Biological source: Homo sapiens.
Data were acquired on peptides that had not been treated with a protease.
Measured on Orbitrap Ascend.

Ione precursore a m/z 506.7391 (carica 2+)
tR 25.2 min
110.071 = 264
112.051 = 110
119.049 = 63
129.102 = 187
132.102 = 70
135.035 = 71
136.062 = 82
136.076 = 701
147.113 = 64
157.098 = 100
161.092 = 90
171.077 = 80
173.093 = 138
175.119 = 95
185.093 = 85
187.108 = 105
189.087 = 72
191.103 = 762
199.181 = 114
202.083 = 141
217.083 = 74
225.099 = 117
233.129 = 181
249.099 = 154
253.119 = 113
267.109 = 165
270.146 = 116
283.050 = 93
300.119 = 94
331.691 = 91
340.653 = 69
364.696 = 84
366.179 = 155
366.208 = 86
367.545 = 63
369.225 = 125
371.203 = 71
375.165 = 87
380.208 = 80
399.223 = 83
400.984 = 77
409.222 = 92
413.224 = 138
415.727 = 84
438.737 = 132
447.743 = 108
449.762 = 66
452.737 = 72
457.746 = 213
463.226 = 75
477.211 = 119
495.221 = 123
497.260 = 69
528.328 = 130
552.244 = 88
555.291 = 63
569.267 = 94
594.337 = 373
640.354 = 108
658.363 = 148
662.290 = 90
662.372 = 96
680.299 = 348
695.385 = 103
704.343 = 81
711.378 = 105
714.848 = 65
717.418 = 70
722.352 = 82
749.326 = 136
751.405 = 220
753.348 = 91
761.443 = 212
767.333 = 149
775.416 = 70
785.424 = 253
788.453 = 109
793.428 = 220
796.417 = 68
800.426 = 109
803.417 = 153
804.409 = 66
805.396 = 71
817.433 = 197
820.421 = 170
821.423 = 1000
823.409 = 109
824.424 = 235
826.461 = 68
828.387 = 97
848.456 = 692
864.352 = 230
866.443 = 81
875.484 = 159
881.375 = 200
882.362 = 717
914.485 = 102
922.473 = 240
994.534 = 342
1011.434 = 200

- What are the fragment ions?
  {"imm. H": 110.071, "y1": 132.102, "b2-H2O": 249.099, "b2": 267.109, "b6 2+": 340.653, "b3": 366.179, "b7-H2O 2+": 375.165, "b4-H2O": 477.211, "b4": 495.221, "b5": 552.244, "b6-H2O": 662.290, "b6": 680.299, "b7-H2O": 749.326, "b7": 767.333, "b8-NH3": 864.352, "b8": 881.375}

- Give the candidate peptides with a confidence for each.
  EHVEGQSNL
P(correct): 99%

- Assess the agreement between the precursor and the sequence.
  With a calculated m/z of 506.7383, the error comes to +1.5 ppm.

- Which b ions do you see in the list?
  b2, b3, b4, b5, b6, b7 and b8.

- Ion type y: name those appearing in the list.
  y1.